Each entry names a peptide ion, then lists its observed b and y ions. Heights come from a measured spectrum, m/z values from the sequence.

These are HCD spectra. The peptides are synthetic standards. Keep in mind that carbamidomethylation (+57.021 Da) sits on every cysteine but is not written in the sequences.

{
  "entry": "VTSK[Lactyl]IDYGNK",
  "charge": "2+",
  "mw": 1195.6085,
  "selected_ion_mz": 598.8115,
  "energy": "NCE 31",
  "ions": {"996.500": [1.00, "y8"], "709.352": [0.91, "y6"], "481.241": [0.73, "y4"], "201.123": [0.70, "b2"], "596.267": [0.67, "y5"], "288.155": [0.43, "b3"], "318.177": [0.33, "y3"], "1097.547": [0.32, "y9"], "909.468": [0.31, "y7"], "147.113": [0.27, "y1"], "455.237": [0.17, "y7^2+"], "498.753": [0.16, "y8^2+"], "261.156": [0.13, "y2"], "549.277": [0.10, "y9^2+"], "488.271": [0.08, "b4"], "716.383": [0.02, "b6"], "601.356": [0.02, "b5"], "879.446": [0.01, "b7"], "468.737": [0.01, "b8^2+"]}
}

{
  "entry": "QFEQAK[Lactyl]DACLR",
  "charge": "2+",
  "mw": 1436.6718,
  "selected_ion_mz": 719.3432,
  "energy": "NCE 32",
  "ions": {"175.119": [1.00, "y1"], "288.203": [0.28, "y2"], "405.177": [0.25, "b3"], "276.134": [0.19, "b2"], "604.273": [0.09, "b5"], "533.235": [0.07, "b4"], "448.234": [0.03, "y3"], "804.389": [0.01, "b6"], "1162.552": [0.01, "y9"]}
}

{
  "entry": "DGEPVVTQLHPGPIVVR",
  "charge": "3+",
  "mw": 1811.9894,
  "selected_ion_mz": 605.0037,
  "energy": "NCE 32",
  "ions": {"737.467": [1.00, "y7"], "756.456": [0.65, "y14^2+"], "658.396": [0.56, "y12^2+"], "173.056": [0.54, "b2"], "608.862": [0.44, "y11^2+"], "175.119": [0.36, "y1"], "302.098": [0.35, "b3"], "874.526": [0.31, "y8"], "707.930": [0.27, "y13^2+"], "369.237": [0.22, "y7^2+"], "494.309": [0.09, "y9^2+"], "583.393": [0.09, "y5"], "437.767": [0.07, "y8^2+"], "640.414": [0.06, "y6"], "1216.716": [0.06, "y11"], "292.200": [0.05, "y5^2+"], "987.610": [0.05, "y9"], "274.187": [0.05, "y2"], "597.288": [0.05, "b6"], "498.219": [0.03, "b5"], "1115.668": [0.03, "y10"], "558.338": [0.03, "y10^2+"], "399.151": [0.02, "b4"], "664.336": [0.01, "b13^2+"], "826.394": [0.01, "b8"], "1173.590": [0.01, "b11"], "373.256": [0.01, "y3"], "939.478": [0.01, "b9"], "1414.853": [0.01, "y13"], "1315.784": [0.01, "y12"], "538.772": [0.01, "b10^2+"]}
}

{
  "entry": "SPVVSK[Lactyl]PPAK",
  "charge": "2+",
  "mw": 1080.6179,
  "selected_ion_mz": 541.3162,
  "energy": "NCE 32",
  "ions": {"412.255": [1.00, "y4"], "798.472": [0.91, "y7"], "897.540": [0.72, "y8"], "185.092": [0.71, "b2"], "284.160": [0.68, "b3"], "699.404": [0.67, "y6"], "147.113": [0.44, "y1"], "612.372": [0.29, "y5"], "383.229": [0.27, "b4"], "218.150": [0.26, "y2"], "497.800": [0.15, "y9^2+"], "470.261": [0.10, "b5"], "315.203": [0.07, "y3"], "670.377": [0.06, "b6"], "767.430": [0.05, "b7"], "432.745": [0.05, "b8^2+"], "399.740": [0.03, "y7^2+"], "864.483": [0.02, "b8"], "350.205": [0.02, "y6^2+"]}
}

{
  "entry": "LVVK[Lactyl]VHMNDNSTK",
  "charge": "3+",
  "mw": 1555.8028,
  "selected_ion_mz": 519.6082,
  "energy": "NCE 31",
  "ions": {"672.832": [1.00, "y11^2+"], "623.298": [0.35, "y10^2+"], "946.405": [0.29, "y8"], "213.160": [0.28, "b2"], "809.346": [0.27, "y7"], "722.367": [0.25, "y12^2+"], "147.113": [0.21, "y1"], "1045.473": [0.21, "y9"], "473.706": [0.17, "y8^2+"], "449.235": [0.16, "y4"], "678.305": [0.11, "y6"], "248.160": [0.09, "y2"], "523.240": [0.08, "y9^2+"], "655.332": [0.04, "b11^2+"], "335.193": [0.03, "y3"], "564.262": [0.02, "y5"], "1245.589": [0.01, "y10"], "611.816": [0.01, "b10^2+"], "225.121": [0.01, "y4^2+"]}
}

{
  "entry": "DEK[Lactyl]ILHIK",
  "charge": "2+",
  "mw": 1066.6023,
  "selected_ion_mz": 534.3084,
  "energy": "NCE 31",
  "ions": {"147.113": [1.00, "y1"], "445.193": [0.66, "b3"], "510.340": [0.49, "y4"], "397.256": [0.42, "y3"], "623.424": [0.31, "y5"], "823.540": [0.28, "y6"], "260.197": [0.27, "y2"], "412.274": [0.25, "y6^2+"], "245.077": [0.19, "b2"], "808.420": [0.16, "b6"], "921.504": [0.09, "b7"], "476.795": [0.08, "y7^2+"], "558.277": [0.08, "b4"], "461.256": [0.02, "b7^2+"], "952.583": [0.01, "y7"], "404.714": [0.01, "b6^2+"]}
}

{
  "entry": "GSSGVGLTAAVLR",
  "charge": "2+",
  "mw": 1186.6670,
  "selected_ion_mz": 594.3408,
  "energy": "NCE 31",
  "ions": {"800.499": [1.00, "y8"], "175.119": [0.56, "y1"], "288.203": [0.51, "y2"], "630.393": [0.43, "y6"], "289.114": [0.19, "b4"], "743.477": [0.14, "y7"], "529.346": [0.12, "y5"], "899.567": [0.11, "y9"], "458.309": [0.09, "y4"], "730.373": [0.08, "b9"], "145.061": [0.08, "b2"], "387.271": [0.08, "y3"], "956.589": [0.07, "y10"], "659.336": [0.05, "b8"], "388.183": [0.05, "b5"], "232.093": [0.04, "b3"], "522.314": [0.03, "y11^2+"], "558.288": [0.02, "b7"], "372.242": [0.02, "y7^2+"], "1043.621": [0.01, "y11"], "445.204": [0.01, "b6"], "1013.563": [0.01, "b12"]}
}

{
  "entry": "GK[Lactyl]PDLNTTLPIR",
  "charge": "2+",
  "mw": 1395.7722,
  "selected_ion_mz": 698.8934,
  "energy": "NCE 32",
  "ions": {"1139.642": [1.00, "y10"], "258.145": [0.51, "b2"], "570.325": [0.39, "y10^2+"], "385.256": [0.25, "y3"], "175.119": [0.19, "y1"], "927.562": [0.17, "y8"], "814.478": [0.14, "y7"], "700.435": [0.13, "y6"], "599.388": [0.08, "y5"], "1042.589": [0.07, "y9"], "498.340": [0.04, "y4"], "670.383": [0.02, "y11^2+"], "288.203": [0.02, "y2"], "583.309": [0.01, "b5"], "798.399": [0.01, "b7"]}
}

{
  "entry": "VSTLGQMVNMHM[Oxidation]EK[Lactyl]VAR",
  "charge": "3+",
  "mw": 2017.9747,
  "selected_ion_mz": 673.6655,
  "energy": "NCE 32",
  "ions": {"674.383": [1.00, "y5"], "175.119": [0.11, "y1"], "809.879": [0.09, "y13^2+"], "651.818": [0.04, "y10^2+"], "187.108": [0.04, "b2"], "717.339": [0.04, "y11^2+"], "1203.561": [0.03, "y9"], "958.477": [0.03, "y7"], "288.155": [0.02, "b3"], "602.284": [0.02, "y9^2+"], "866.421": [0.02, "y14^2+"], "246.156": [0.01, "y2"], "781.368": [0.01, "y12^2+"], "345.224": [0.01, "y3"], "821.419": [0.01, "y6"], "1089.518": [0.01, "y8"], "545.341": [0.01, "y4"], "916.944": [0.01, "y15^2+"], "545.263": [0.01, "y8^2+"], "960.460": [0.01, "y16^2+"], "586.320": [0.01, "b6"], "479.742": [0.01, "y7^2+"], "1302.629": [0.01, "y10"], "930.471": [0.01, "b9"], "1433.670": [0.01, "y11"]}
}

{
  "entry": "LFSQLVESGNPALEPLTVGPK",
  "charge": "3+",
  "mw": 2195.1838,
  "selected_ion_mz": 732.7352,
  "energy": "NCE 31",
  "ions": {"348.192": [1.00, "b3"], "953.567": [0.44, "y9"], "147.113": [0.37, "y1"], "501.303": [0.32, "y5"], "711.440": [0.29, "y7"], "244.166": [0.28, "y2"], "840.483": [0.22, "y8"], "561.332": [0.21, "y11^2+"], "1024.604": [0.19, "y10"], "1075.542": [0.18, "b10"], "804.436": [0.18, "y16^2+"], "356.224": [0.17, "y7^2+"], "476.250": [0.16, "b4"], "261.160": [0.15, "b2"], "589.334": [0.12, "b5"], "688.403": [0.06, "b6"], "301.187": [0.06, "y3"], "961.499": [0.04, "b9"], "690.380": [0.03, "y14^2+"]}
}

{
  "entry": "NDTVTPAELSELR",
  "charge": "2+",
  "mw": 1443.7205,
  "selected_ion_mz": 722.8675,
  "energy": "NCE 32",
  "ions": {"914.494": [1.00, "y8"], "409.224": [0.99, "y7^2+"], "175.119": [0.49, "y1"], "331.125": [0.48, "b3"], "1015.542": [0.39, "y9"], "230.077": [0.26, "b2"], "1114.610": [0.17, "y10"], "288.203": [0.14, "y2"], "746.404": [0.13, "y6"], "430.193": [0.11, "b4"], "617.362": [0.11, "y5"], "828.373": [0.08, "b8"], "531.241": [0.08, "b5"], "1215.658": [0.07, "y11"], "817.441": [0.04, "y7"], "504.278": [0.03, "y4"], "457.751": [0.03, "y8^2+"], "417.246": [0.03, "y3"], "1270.616": [0.01, "b12"], "1157.532": [0.01, "b11"]}
}